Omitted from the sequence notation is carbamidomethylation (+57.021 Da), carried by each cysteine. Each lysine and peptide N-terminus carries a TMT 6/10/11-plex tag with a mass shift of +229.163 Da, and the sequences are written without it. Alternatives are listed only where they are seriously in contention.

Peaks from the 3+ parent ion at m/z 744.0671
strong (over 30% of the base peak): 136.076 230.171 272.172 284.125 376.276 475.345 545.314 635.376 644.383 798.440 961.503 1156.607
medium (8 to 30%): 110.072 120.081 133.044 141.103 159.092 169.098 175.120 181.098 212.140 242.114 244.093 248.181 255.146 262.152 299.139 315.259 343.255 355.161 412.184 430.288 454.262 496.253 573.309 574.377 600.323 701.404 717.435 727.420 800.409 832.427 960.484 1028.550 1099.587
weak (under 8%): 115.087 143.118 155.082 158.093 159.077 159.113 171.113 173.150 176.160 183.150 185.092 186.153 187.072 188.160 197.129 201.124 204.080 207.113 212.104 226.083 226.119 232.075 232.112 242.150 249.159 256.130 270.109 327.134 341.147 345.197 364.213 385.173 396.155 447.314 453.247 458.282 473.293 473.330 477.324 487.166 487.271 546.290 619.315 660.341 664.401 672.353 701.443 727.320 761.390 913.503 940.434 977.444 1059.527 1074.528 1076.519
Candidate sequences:
1. ISN(+0.98)VTPADAGIYYCVK	99%
Formula: C95[13C]8H162N20[15N]2O30S; Monoisotopic mass: 2229.1757 Da; Cleavages seen: 12 of 15; Source protein: Tyrosine-protein phosphatase non-receptor type substrate 1 (Sirpa, P97797); Protein positions: 108-123; Residues the ladder does not order: T5-D8
Annotation: immonium C(cam) 133.044, immonium Y 136.076, internal PA-CO 141.103, internal GI-CO 143.118, internal AD-CO 159.077, internal PA 169.098, internal GI 171.113, internal AD 187.072, internal VT 201.124, intact tag 230.171, internal AGI 242.150, internal DAG 244.093, internal PAD 284.125, internal YY-CO 299.139, a1 315.259, internal YY 327.134, b1 343.255, internal PADA 355.161, y1 376.276, internal TPAD 385.173, internal PADAG 412.184, b2 430.288, y2 475.345, internal YYC 487.166, b3 545.314, y3 635.376, b4 644.383, b5-H2O 727.420, y4 798.440, y5 961.503, b8 1028.550, b9 1099.587, b10 1156.607

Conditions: Species: Mus musculus. Sample details: strain: C57BL/6J; material: pancreatic islets.